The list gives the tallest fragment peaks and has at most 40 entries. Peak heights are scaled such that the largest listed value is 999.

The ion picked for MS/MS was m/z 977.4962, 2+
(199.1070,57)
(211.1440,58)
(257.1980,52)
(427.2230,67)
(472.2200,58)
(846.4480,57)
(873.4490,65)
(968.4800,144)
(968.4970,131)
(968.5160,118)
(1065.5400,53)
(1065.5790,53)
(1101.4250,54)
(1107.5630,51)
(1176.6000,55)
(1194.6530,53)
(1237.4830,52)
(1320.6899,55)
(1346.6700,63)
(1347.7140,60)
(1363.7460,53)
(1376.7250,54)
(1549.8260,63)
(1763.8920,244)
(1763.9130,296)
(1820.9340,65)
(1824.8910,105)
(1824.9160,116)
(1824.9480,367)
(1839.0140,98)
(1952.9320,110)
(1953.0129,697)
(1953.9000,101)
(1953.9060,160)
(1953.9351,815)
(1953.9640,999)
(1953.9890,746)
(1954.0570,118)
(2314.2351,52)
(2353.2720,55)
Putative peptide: EPLSYTRFSLARQVDGD (confident)
Theoretical neutral mass: 1952.9592 Da; Explained intensity: 29%; From protein: Transferrin receptor protein 1 (TFRC, P02786); Protein positions: 16-32; Observed mass: 1952.978 Da; Order taken from the database: P2-S4, Y5-R7, F8-S9, A11-Q13, V14-D15
Fragment matches:
m/z 199.1070: a2
m/z 427.2230: b4
m/z 472.2200: y9-17(2+)
m/z 873.4490: y8
m/z 968.4800: prec-18(2+)
m/z 1107.5630: y10
m/z 1176.6000: b10-18
m/z 1194.6530: b10
m/z 1346.6700: y12-18
m/z 1347.7140: y12-17
m/z 1549.8260: b13
m/z 1763.9130: b15
m/z 1820.9340: b16
m/z 1824.9160: y16
m/z 1953.9890: prec

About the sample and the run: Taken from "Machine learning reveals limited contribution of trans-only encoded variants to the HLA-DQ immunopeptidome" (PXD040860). The sample analysed here came from Homo sapiens. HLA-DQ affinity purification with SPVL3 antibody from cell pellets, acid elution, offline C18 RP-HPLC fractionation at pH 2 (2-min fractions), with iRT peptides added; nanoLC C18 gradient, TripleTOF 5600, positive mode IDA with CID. Sample details: run type: fraction series; strain: IHW09100; material: HLA-homozygous B lymphoblastoid cells; medium: RPMI with 15% fetal bovine serum and sodium pyruvate; extract: HLA-DQ-bound peptides (SPVL3 antibody affinity eluate); fraction: RP-HPLC fraction 22. Enzyme: none (no digestion step). The experiment used TripleTOF 5600 as its mass spectrometer.